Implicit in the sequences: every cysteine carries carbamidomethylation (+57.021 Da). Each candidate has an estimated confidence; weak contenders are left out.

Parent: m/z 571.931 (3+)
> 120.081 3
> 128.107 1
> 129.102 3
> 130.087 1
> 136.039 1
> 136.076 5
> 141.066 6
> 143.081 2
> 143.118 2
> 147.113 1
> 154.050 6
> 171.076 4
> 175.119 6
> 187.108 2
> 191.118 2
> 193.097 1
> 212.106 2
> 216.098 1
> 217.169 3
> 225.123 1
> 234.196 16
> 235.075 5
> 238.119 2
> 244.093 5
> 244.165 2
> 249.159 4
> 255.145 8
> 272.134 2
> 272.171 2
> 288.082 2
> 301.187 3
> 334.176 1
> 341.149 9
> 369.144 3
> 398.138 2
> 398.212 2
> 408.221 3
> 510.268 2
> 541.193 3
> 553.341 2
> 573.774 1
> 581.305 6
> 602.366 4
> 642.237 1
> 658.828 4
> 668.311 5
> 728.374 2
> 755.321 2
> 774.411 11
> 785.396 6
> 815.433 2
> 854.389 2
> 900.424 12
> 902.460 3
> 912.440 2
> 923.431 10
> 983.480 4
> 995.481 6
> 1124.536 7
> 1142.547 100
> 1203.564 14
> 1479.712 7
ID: SM(+15.99)YIGYAYDRETTK (probable)
Elemental formula: C75H112N18O26S
Backbone bonds with an ion: 7 of 13
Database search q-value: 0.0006
Explained peaks: y1 147.11; y7 912.44; y8 983.48; y9^2 573.77; y10 1203.56; y11^2 658.83; y12 1479.71; b2 235.08; b3 398.14; y1-H2O 129.10; y1-NH3 130.09; b2-CH4SO 171.08; imm(Y) 136.08

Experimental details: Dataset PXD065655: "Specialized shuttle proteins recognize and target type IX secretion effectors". Organism of origin: Flavobacterium johnsoniae. Conditions of this sample: strain: CJ1827 (streptomycin-resistant derivative of ATCC 17061); material: cell lysate; medium: Casitone Yeast Extract (CYE); extract: anti-GFP co-immunoprecipitation after DSSO cross-linking. The proteins were cleaved with trypsin. The measurements were made on Q Exactive Plus. Note that fragments of known charge are reported as if singly charged.